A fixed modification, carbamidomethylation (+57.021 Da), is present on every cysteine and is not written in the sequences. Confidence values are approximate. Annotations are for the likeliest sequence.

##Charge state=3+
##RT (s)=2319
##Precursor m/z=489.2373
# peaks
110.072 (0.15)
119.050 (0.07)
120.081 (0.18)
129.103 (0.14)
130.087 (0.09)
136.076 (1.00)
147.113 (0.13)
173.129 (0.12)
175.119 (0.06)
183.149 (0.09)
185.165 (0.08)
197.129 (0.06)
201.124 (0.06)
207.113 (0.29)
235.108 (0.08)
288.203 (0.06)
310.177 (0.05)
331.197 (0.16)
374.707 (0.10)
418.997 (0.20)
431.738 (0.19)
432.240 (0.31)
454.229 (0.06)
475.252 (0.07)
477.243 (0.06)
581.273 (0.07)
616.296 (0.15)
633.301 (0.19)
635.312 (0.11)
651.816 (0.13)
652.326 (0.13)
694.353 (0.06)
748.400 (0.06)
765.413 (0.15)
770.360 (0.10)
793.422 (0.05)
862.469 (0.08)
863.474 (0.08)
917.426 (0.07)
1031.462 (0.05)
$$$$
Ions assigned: 110.072 imm H | 120.081 imm F | 129.103 y1-H2O | 130.087 y1-NH3 | 136.076 imm Y | 147.113 y1 | 173.129 SL-CO internal | 201.124 SL internal | 207.113 a2 | 235.108 b2 | 331.197 y3 | 616.296 y11 2+ | 633.301 y6 | 651.816 y12 2+ | 770.360 y7 | 917.426 y8 | 1031.462 y9
Call: YASLNFHGMNPSK, almost certain, 99%
Modifications: none
Backbone bonds with an ion: 8 of 12
Species: Homo sapiens
Observed mass: 1464.690 Da
Residues whose order the peaks leave open: S3-L4, G8-N10, P11-S12

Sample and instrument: organism=Homo sapiens. Fragmentation was carried out by HCD.